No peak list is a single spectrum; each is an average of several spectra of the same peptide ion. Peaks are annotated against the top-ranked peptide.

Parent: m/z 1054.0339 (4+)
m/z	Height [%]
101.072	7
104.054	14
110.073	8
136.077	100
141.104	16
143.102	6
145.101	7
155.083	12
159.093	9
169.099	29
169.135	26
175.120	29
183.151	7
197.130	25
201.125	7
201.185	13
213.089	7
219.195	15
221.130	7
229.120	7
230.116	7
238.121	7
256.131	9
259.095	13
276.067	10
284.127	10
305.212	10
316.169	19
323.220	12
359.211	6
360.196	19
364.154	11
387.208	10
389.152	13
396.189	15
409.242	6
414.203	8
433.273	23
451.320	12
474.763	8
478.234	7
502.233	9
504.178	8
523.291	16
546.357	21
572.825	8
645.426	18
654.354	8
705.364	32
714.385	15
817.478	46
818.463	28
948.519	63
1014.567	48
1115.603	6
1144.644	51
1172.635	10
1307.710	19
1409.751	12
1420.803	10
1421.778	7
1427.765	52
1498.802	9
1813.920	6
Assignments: immonium Q at 101.072, immonium M at 104.054, immonium Y at 136.077, int. PA-CO at 141.104, int. PG at 155.083, int. PA at 169.099, int. PV-CO at 169.135, y1 at 175.120, int. PV at 197.130, int. DI-CO at 201.125, int. DP at 213.089, int. DI at 229.120, int. PGT-H2O at 238.121, int. PGT at 256.131, int. DC[Carbamidomethyl] at 276.067, int. DPA at 284.127, cleaved tag at 305.212, int. PAF at 316.169, int. PVY at 360.196, int. TFD at 364.154, int. PAFA at 387.208, int. IDC[Carbamidomethyl] at 389.152, int. PGTGT at 414.203, b1 at 433.273, y4 at 478.234, int. IDC[Carbamidomethyl]L at 502.233, int. DIDC[Carbamidomethyl] at 504.178, b2 at 546.357, b3 at 645.426, y7 at 705.364, y15++ at 714.385, b5 at 817.478, b6 at 948.519, y10 at 1014.567, y11 at 1115.603, b8 at 1144.644, y12 at 1172.635, b9 at 1307.710, y15-H2O at 1409.751, b10 at 1420.803, y15 at 1427.765, y16 at 1498.802
What it could be:
  [iTRAQ8plex]-QIVGDMPVYLTFDIDC[Carbamidomethyl]LDPAFAPGTGTPVIGGLTSDR (confidence 99%)
Modifications: an iTRAQ 8-plex tag on the N-terminus and carbamidomethylation on C16
Formula: C181[13C]7H294N45[15N]O59S2
Theoretical neutral mass: 4212.1066 Da
Explained intensity: 79%
Bond coverage: 16 of 36
Protein match: Agmatinase (speB, P60651)
Residues the ladder does not order: G4-D5, P7-V8, T11-F21, P23-T25, P28-I30, G31-L33, T34-D36

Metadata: Organism(s): Escherichia coli. The fragmentation method was HCD.